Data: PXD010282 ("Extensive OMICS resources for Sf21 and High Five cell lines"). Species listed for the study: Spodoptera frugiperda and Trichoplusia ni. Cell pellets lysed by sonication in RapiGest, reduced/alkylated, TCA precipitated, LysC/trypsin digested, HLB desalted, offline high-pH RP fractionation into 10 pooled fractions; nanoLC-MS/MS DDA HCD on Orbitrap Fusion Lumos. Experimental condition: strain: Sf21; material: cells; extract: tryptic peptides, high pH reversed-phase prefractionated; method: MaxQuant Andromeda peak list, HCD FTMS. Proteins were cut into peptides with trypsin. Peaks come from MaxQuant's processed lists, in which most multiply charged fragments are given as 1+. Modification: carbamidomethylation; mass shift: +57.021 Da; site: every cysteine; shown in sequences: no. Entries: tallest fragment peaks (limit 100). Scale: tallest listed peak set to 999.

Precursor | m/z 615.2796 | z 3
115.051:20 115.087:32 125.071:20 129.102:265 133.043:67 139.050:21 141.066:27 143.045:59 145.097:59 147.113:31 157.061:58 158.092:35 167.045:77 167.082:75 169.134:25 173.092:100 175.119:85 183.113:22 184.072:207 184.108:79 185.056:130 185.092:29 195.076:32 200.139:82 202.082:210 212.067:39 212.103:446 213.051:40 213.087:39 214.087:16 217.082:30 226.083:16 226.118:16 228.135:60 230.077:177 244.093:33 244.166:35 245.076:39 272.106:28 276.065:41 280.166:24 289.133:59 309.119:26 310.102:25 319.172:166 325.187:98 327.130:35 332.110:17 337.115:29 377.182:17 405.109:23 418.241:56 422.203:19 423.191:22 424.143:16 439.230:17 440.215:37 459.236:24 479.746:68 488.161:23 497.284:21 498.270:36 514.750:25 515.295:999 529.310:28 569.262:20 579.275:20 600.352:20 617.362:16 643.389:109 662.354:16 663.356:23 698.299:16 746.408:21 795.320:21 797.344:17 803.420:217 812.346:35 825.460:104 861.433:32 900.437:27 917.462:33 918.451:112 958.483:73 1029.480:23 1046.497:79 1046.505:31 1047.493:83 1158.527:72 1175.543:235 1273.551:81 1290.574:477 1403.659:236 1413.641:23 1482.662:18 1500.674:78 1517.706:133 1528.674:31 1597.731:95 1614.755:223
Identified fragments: 175.119: y1; 319.172: y3; 418.241: y4; 515.295: y5; 643.389: y6; 803.420: y7; 917.462: y8; 459.236: y8++; 1046.505: y9; 1175.543: y10; 1290.574: y11; 1403.659: y12; 1517.706: y13; 1614.755: y14; 230.077: b2; 327.130: b3; 158.092: y1-NH3; 497.284: y5-H2O; 498.270: y5-NH3; 900.437: y8-NH3; 1029.480: y9-NH3; 514.750: y9-H2O++; 1158.527: y10-NH3; 579.275: y10-H2O++; 1273.551: y11-NH3; 1500.674: y13-NH3; 1597.731: y14-NH3; 212.067: b2-H2O; 213.051: b2-NH3; 309.119: b3-H2O; 310.102: b3-NH3; 424.143: b4-NH3; 202.082: a2; 184.108: internal-PN-CO; 185.092: internal-DP-CO; 200.139: internal-NL-CO; 212.103: internal-PN; 213.087: internal-DP; 217.082: internal-N[+0.9840]E-CO; 226.083: internal-EN-H2O; 228.135: internal-NL; 244.093: internal-EN; 245.076: internal-N[+0.9840]E; 289.133: internal-CK; 325.187: internal-PNL; 440.215: internal-DPNL; 488.161: internal-N[+0.9840]EEN; 698.299: internal-PNLN[+0.9840]EE; 133.043: imm C(cam)
Ranked matches:
1) NDPNLN[+0.9840]EENCKPVGSR	very likely
2) NDPNLNEEN[+0.9840]CKPVGSR	long shot
Too few site-determining ions to place the modification firmly.
PTMs: deamidation on N6
Formula: C73H118N24O30S
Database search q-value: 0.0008
From protein: E1 ubiquitin-activating enzyme (LOC118269427, A0A2H1X2R9)
Residues: 425-440
Observed mass: 1842.817 Da